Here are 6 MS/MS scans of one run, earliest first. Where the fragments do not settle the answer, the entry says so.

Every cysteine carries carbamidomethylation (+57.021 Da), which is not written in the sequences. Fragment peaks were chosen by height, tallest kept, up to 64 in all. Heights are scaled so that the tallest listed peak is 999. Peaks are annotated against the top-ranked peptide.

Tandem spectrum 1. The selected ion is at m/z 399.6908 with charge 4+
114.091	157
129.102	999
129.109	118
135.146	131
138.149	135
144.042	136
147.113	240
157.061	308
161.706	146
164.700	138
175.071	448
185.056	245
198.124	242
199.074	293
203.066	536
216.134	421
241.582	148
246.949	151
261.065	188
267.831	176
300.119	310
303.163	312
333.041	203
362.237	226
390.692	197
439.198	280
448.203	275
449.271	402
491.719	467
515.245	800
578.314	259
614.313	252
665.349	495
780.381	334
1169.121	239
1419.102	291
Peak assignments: y1-H2O 129.102; y1 147.113; int SS-H2O 157.061; int SS 175.071; int SD-H2O 185.056; b2-H2O 198.124; int SD 203.066; b2 216.134; int SPD 300.119; b3 303.163; y3 362.237; y7++ 390.692; y8-H2O++ 439.198; y8++ 448.203; y4 449.271; y9++ 491.719; b5 515.245; y5 578.314; b6 614.313; y6 665.349; y7 780.381
Best match: SKSPDVSDDSESSKK
Estimated probability: 99%
Not ruled out: none in contention
Mass error: +1.2 ppm; Share of listed intensity explained: 75%; Order not fixed by the main ion series: S1-K2, P4-D5, S13-K14

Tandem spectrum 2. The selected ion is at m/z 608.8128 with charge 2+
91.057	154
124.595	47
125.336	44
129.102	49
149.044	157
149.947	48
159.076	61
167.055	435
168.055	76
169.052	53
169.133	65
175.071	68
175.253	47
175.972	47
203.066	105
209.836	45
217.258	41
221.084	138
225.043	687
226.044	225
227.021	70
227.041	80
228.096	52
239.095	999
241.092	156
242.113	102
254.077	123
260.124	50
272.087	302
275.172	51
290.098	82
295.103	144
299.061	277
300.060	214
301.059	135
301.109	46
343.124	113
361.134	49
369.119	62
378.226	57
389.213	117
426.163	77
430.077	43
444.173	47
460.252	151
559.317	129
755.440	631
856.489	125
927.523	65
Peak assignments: y1-H2O 129.102; a2 175.071; b2 203.066; int SAT-H2O 242.113; int SAT 260.124; b3-H2O 272.087; y2 275.172; b3 290.098; b4-H2O 343.124; b4 361.134; y7++ 378.226; y3 389.213; b5-H2O 444.173; y4 460.252; y5 559.317; y7 755.440; y8 856.489; y9 927.523
Best match: DSSATPVVANQK
Estimated probability: 99%
Not ruled out: none in contention
Mass error: +1.2 ppm; Share of listed intensity explained: 32%; Order not fixed by the main ion series: D1-S2, P6-V7, Q11-K12

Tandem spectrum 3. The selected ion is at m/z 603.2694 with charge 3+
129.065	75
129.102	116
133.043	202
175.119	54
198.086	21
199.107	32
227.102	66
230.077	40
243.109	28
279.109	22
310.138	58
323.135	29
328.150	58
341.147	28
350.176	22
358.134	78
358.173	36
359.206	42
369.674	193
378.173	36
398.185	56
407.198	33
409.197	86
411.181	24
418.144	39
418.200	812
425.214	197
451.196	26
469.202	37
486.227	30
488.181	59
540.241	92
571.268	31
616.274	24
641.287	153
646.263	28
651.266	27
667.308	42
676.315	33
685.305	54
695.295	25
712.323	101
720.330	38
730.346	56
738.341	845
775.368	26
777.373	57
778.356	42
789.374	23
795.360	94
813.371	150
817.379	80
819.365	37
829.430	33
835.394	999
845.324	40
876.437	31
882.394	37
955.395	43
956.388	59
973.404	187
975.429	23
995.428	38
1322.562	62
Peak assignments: b2 129.065; imm. C(cam) 133.043; y1 175.119; int PT 199.107; int PE 227.102; int ND 230.077; b3 243.109; int PET-H2O 310.138; int PET 328.150; b4 358.134; int NDK 358.173; y6++ 369.674; b8-H2O++ 398.185; y7-H2O++ 409.197; y7++ 418.200; y3 425.214; b5-NH3 469.202; b5 486.227; int PETC 488.181; y4 540.241; y5 641.287; b7-NH3 695.295; b7 712.323; y6-H2O 720.330; y6 738.341; b8-H2O 795.360; b8 813.371; y7-H2O 817.379; y7 835.394; b9-H2O 955.395; b9-NH3 956.388; b9 973.404; y8 995.428; y11 1322.562
Best match: GANDKPETCPPTDYSR
Estimated probability: 99%
Not ruled out: none in contention
Mass error: +1.2 ppm; Share of listed intensity explained: 83%; Order not fixed by the main ion series: G1-A2, P6-E7, Y14-S15

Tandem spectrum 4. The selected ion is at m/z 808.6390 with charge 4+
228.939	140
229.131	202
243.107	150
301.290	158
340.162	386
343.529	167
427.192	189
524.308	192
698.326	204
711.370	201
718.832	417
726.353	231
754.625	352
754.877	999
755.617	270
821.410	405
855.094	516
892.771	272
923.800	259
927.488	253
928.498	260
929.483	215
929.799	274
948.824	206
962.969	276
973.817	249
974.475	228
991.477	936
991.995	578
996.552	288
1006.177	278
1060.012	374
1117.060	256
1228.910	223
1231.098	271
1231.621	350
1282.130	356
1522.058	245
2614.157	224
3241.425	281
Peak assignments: int PNQ 340.162; y6 711.370; y25+++ 892.771; y17++ 962.969; y18++ 991.477; y9 996.552; y19++ 1060.012; y23++ 1231.098
Best match: TDPNQNTGTAIHGCTIRPADDLATSNYTVK
Estimated probability: 60%
Not ruled out: none in contention

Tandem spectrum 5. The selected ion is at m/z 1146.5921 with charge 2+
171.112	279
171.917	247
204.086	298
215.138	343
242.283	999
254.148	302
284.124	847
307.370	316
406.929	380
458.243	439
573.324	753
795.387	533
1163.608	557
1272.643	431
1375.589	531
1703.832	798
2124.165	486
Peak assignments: b2 171.112; b3-H2O 254.148; y5 573.324; y15-NH3++ 795.387; y16 1703.832
Best match: GLTVFAPSDEAFKAEGVPDLTK
Estimated probability: 60%
Not ruled out: none in contention

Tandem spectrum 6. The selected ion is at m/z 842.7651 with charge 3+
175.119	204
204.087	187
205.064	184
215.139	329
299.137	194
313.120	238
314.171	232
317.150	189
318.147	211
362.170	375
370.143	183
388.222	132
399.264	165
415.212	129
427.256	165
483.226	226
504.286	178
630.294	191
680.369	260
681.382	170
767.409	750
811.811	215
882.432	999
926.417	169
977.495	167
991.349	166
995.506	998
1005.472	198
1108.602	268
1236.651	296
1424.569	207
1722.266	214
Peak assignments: y1 175.119; a2 215.139; int PNS 299.137; b3 314.171; a4 399.264; b4 427.256; y4-H2O 504.286; y6 680.369; y7 767.409; y8 882.432; y9-H2O 977.495; y9 995.506; y10 1108.602; y12 1236.651
Best match: ELAITPNSFSTEGAIIDSGTVFTR
Estimated probability: 90%
Not ruled out: none in contention
Mass error: +3.4 ppm; Share of listed intensity explained: 59%; Order not fixed by the main ion series: E1-A3, T5-E12, G13-A14, G19-T23

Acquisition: Apoplastic fluid or o-chlorophenol-extracted culture medium proteins (or gel pieces) reduced with TCEP, alkylated, Lys-C/trypsin digested, C18 desalted; flagellin digests extracted without trypsin. Nano-LC C18, Q Exactive DDA, HCD top10. Sample details: organism: Arabidopsis thaliana; strain: Columbia; material: native 2D gel piece of submerged culture medium; genotype: wild type; medium: B5 liquid medium with 1% sucrose; extract: in-gel Lys-C/trypsin digest. For digestion, trypsin was used. Peptides were fragmented with HCD and the spectra were recorded on Q Exactive.